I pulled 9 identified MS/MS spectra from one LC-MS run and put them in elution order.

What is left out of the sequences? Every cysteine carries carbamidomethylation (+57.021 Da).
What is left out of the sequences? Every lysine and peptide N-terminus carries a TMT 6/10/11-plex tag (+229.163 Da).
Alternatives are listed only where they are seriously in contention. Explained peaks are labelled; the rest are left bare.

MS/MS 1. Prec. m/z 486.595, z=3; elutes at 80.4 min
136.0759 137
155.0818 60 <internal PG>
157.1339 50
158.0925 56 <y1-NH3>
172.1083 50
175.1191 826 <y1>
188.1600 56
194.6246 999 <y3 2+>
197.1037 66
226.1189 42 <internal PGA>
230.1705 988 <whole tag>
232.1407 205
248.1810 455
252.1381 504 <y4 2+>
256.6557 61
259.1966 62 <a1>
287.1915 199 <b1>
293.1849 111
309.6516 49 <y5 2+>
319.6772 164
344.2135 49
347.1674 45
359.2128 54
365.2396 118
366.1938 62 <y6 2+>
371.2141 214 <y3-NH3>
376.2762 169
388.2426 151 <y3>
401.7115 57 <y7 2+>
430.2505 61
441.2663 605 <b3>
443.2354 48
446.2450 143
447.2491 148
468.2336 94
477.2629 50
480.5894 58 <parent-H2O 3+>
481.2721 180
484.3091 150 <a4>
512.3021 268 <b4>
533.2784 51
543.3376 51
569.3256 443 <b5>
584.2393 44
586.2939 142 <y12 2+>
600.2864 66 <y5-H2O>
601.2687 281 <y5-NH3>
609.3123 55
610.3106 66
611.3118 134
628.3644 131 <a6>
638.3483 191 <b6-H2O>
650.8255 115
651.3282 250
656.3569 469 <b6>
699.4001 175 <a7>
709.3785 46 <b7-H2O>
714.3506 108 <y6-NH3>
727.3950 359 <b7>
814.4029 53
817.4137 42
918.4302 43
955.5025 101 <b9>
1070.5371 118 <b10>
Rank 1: GPGAGSALDDGRR
Match confidence: high
Modified residues: only the fixed ones; Protein match: AP-2 complex subunit alpha-1 (AP2A1, O95782); Precursor neutral mass: 1456.763 Da; Order not fixed by the main ion series: P2-G3, G11-R12

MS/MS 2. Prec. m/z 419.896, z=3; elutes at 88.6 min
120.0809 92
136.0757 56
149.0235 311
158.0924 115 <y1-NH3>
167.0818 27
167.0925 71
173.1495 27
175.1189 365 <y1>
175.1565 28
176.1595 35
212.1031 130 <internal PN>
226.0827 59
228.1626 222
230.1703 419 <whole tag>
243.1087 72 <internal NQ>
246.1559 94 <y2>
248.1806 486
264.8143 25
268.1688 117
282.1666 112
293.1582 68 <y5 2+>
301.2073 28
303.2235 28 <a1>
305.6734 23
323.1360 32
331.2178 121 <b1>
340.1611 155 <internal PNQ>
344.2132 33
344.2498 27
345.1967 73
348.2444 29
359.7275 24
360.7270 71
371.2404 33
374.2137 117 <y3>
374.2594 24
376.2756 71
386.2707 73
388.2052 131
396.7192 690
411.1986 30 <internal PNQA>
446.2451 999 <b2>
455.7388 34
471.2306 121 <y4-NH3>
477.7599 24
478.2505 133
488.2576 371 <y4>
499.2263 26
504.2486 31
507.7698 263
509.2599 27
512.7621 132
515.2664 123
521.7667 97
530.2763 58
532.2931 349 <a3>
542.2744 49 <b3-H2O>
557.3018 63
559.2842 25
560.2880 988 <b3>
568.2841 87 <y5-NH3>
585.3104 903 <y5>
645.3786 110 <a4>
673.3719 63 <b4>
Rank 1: TDNLPNQAR
Match confidence: high
Modified residues: only the fixed ones; Protein match: Polypyrimidine tract-binding protein 3 (PTBP3, O95758); Precursor neutral mass: 1256.666 Da; Order not fixed by the main ion series: none

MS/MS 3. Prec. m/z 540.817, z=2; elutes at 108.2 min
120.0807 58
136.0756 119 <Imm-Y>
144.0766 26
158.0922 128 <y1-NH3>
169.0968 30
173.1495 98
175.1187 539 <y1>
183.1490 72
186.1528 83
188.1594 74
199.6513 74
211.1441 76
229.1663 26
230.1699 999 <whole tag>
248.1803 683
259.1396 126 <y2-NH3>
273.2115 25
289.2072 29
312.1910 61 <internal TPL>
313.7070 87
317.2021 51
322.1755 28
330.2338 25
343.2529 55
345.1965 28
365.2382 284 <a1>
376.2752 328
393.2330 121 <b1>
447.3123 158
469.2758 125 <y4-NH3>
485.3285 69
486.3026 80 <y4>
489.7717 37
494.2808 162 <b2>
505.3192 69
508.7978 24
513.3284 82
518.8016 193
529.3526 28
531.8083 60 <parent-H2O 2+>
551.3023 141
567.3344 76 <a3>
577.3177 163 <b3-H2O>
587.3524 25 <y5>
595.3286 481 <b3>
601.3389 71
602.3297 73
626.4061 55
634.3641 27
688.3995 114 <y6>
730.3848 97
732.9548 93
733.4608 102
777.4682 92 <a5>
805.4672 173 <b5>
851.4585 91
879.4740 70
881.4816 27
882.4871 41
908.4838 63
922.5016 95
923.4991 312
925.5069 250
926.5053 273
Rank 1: YTTPLTR
Match confidence: high
Modified residues: only the fixed ones; Protein match: Amine oxidase [copper-containing] 3 (AOC3, Q16853); Precursor neutral mass: 1079.619 Da; Order not fixed by the main ion series: P4-L5

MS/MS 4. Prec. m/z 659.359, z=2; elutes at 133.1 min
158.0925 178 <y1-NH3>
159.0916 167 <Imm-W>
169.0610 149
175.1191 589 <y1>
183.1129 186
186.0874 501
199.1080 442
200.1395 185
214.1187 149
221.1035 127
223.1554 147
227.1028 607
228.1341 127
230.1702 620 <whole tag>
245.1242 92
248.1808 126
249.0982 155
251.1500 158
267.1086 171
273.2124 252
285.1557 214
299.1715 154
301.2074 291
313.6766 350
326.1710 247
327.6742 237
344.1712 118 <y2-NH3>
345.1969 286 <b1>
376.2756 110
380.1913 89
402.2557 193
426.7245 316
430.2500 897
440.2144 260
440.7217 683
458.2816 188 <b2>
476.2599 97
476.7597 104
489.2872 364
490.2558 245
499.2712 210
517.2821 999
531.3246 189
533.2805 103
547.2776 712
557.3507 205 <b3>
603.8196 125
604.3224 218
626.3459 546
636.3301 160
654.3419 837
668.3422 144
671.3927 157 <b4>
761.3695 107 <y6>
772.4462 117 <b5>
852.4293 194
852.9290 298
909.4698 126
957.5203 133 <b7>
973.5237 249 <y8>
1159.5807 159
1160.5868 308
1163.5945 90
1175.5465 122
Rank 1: DLVNTANWR
Match confidence: fairly high
Modified residues: only the fixed ones; Protein match: Desmocollin-2 (DSC2, Q02487); Precursor neutral mass: 1316.703 Da; Order not fixed by the main ion series: A6-N7

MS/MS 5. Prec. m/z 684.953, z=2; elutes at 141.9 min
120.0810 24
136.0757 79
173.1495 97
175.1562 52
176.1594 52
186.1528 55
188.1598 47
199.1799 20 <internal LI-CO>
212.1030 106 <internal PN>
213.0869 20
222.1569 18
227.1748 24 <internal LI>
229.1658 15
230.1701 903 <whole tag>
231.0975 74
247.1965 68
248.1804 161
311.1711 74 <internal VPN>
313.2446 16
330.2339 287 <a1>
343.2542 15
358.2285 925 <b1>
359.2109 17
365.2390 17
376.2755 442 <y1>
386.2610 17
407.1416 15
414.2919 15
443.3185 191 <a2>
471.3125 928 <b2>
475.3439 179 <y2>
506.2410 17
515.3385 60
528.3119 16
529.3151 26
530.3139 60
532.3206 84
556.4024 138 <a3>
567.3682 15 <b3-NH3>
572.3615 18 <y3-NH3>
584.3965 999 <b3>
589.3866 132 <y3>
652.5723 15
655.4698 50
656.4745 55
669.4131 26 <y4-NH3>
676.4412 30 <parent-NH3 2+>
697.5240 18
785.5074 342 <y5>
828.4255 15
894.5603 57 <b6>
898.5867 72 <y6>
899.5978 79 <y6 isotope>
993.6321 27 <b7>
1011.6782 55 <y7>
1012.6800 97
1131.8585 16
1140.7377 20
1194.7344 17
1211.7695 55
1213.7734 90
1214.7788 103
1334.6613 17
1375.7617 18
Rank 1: QLIVPNVK
Match confidence: high
Modified residues: only the fixed ones; Protein match: AP-3 complex subunit beta-1 (AP3B1, O00203); Precursor neutral mass: 1367.891 Da; Order not fixed by the main ion series: V4-P5

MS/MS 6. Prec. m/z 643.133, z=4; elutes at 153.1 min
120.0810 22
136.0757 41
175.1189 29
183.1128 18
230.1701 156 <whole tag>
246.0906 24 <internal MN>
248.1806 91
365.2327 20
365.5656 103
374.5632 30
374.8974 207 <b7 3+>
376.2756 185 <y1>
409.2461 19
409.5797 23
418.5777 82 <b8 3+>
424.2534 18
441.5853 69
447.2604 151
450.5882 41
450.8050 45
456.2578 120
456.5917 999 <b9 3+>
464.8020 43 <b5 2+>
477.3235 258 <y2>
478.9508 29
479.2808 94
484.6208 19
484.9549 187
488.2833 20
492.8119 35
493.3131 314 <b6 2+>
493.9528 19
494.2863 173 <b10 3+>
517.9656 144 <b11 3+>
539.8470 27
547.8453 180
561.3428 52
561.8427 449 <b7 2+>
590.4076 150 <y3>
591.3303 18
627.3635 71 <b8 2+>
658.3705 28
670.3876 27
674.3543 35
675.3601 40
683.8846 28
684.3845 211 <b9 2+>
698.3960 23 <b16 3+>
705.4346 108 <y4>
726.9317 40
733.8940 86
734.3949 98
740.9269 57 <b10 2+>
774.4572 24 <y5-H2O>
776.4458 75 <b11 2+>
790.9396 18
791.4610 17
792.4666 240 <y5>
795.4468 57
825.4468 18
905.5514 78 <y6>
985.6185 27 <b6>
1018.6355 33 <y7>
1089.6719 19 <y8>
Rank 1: KNGGLGHMNIALLSDLTK
Match confidence: high
Modified residues: only the fixed ones; Protein match: Thioredoxin-dependent peroxide reductase, mitochondrial (PRDX3, P30048); Precursor neutral mass: 2568.503 Da; Order not fixed by the main ion series: K1-L5

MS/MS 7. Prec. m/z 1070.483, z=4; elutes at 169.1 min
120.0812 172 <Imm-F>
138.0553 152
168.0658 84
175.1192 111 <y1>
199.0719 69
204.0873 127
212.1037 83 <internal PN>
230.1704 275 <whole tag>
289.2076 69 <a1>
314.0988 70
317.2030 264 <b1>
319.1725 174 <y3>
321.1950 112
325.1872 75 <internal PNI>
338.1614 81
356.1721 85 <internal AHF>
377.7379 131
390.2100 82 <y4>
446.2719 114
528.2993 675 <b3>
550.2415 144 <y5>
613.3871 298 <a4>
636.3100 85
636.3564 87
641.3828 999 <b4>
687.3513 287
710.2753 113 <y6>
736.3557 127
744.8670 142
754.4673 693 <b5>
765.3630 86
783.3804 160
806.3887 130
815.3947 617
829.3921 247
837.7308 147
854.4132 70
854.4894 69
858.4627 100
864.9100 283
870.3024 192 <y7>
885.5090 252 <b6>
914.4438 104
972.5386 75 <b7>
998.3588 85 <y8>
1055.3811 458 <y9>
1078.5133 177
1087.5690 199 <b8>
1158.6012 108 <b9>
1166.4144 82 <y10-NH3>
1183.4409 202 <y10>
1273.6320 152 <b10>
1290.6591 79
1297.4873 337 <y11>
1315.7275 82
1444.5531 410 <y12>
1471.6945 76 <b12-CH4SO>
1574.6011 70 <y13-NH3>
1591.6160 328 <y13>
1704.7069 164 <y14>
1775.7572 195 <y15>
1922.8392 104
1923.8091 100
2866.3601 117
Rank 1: SPNIIMSDADM[Oxidation]DWAVEQAHFALFFNQGQCCCAGSR
Match confidence: fairly high
Modified residues: oxidation on M11; Protein match: Aldehyde dehydrogenase, mitochondrial (ALDH2, P05091); Precursor neutral mass: 4277.903 Da; Order not fixed by the main ion series: P2-N3, M11-F20, G33-S34

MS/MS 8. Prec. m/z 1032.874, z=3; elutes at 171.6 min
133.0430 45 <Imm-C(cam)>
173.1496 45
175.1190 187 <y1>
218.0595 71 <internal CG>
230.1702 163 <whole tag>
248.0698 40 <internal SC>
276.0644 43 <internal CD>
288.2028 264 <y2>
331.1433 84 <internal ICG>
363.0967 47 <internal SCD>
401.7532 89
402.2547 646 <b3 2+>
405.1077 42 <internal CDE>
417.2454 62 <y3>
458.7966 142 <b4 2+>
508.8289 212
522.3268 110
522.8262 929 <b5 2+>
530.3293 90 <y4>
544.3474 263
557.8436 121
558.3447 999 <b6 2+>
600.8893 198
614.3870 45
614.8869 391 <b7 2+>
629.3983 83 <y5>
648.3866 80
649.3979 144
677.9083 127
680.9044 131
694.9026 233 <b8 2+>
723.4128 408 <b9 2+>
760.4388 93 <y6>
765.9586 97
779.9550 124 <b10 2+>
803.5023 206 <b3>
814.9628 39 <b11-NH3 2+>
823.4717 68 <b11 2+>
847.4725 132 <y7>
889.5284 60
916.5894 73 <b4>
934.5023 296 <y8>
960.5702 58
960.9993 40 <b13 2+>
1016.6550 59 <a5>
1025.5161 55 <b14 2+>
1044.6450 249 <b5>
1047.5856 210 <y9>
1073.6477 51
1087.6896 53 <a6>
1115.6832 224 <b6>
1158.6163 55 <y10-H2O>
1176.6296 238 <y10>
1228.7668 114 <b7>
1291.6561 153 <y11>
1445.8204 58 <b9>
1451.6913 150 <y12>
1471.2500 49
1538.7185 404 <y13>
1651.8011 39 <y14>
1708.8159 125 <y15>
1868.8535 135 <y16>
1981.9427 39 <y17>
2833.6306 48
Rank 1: TKDLQAICGISCDELSSMVLELR
Match confidence: high
Modified residues: only the fixed ones; Protein match: Thrombospondin-1 (THBS1, P07996); Precursor neutral mass: 3095.600 Da; Order not fixed by the main ion series: T1-D3

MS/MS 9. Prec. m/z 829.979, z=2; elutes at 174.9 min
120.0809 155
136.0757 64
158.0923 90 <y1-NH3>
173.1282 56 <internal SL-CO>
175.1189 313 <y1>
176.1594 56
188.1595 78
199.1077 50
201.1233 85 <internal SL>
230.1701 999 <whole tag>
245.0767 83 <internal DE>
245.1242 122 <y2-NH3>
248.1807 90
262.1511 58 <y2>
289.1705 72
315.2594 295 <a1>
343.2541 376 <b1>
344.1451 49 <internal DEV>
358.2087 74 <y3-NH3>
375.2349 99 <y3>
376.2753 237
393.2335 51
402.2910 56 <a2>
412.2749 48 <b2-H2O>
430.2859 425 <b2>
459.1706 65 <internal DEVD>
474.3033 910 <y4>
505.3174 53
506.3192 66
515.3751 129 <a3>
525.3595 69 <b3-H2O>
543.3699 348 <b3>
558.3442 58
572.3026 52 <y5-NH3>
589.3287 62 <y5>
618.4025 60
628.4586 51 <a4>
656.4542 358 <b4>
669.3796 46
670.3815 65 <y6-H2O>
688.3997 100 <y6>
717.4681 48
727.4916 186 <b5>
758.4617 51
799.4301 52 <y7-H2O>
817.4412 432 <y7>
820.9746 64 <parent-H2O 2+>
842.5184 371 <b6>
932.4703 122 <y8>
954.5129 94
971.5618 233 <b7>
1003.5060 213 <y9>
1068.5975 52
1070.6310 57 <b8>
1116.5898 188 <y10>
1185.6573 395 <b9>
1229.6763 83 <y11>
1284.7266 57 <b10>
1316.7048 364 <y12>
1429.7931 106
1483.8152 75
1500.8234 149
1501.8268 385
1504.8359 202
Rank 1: LSLLADEVDVLSR
Match confidence: high
Modified residues: only the fixed ones; Protein match: Myotubularin-related protein 10 (MTMR10, Q9NXD2); Precursor neutral mass: 1657.943 Da; Order not fixed by the main ion series: none

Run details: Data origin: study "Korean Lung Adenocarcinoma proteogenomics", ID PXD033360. The sample material stems from Homo sapiens. Experimental condition: material: lung tissue; clinical group: never-smoker lung adenocarcinoma without EGFR or ALK alteration; extract: tryptic peptides, high-pH reversed-phase fraction, global proteome; fraction: 23. The proteins underwent trypsin digestion. Tandem mass spectra were obtained on Q Exactive by means of HCD fragmentation.